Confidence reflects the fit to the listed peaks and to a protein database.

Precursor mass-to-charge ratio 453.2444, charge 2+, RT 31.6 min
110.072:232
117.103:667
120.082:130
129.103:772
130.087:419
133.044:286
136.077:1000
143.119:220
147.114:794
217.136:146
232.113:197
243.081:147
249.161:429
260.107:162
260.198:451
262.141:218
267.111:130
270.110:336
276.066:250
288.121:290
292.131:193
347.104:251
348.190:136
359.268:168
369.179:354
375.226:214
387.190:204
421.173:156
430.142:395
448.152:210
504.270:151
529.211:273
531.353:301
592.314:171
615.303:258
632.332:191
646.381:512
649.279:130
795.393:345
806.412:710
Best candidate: VC(cam)DATVLK (confidence 0.99)
Modified residues: carbamidomethylation on C2 | Elemental formula: C38H68N10O13S | Monoisotopic mass: 904.4688 Da | Share of listed intensity explained: 50% | Backbone bonds with an ion: 6 of 7 | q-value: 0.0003 | Organism: Candida albicans | Neutral mass: 904.474 Da
Fragment ions: 129.10 = y1-H2O, 130.09 = y1-NH3, 133.04 = Imm-C(cam), 147.11 = y1, 232.11 = a2, 260.11 = b2, 260.20 = y2, 270.11 = int DAT-H2O, 288.12 = int DAT, 347.10 = int C(cam)DA, 359.27 = y3, 387.19 = int DATV, 448.15 = int C(cam)DAT, 529.21 = b5-H2O, 531.35 = y5, 646.38 = y6, 806.41 = y7

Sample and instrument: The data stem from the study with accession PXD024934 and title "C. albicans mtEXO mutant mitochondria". The sample was sourced from Candida albicans. Experimental condition: material: isolated mitochondria; extract: FASP trypsin digest. Digestion was done with trypsin. Tandem mass spectra were obtained on LTQ Orbitrap Elite by means of HCD fragmentation.